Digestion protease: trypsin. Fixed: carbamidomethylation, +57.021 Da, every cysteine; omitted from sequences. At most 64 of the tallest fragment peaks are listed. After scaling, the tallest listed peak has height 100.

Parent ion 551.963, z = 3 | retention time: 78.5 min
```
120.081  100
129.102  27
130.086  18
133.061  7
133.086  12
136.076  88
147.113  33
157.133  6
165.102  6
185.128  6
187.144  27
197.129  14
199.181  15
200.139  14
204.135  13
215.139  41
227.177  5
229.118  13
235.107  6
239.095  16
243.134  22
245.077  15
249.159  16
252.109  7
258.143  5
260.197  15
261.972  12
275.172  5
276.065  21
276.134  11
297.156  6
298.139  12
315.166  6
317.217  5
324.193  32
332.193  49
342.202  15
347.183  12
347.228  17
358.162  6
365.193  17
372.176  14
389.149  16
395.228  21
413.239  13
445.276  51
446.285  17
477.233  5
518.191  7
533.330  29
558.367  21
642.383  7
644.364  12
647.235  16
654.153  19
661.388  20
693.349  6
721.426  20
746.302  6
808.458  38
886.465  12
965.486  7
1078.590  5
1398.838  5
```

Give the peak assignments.
147.113 y1; 275.172 y2; 332.193 y3; 445.276 y4; 558.367 y5; 721.426 y6; 965.486 y8; 243.134 b2; 342.202 b3; 413.239 b4; 129.102 y1-H2O; 130.086 y1-NH3; 258.143 y2-NH3; 315.166 y3-NH3; 324.193 b3-H2O; 395.228 b4-H2O; 215.139 a2; 358.162 int(LDE); 136.076 imm(Y); 446.285 y4 M+1

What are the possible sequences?
#1 EIVAYLDEYIIGQK - 0.99

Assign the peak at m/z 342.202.
The ion b3 accounts for m/z 342.202: the first 3 residues (EIV), charge 1+.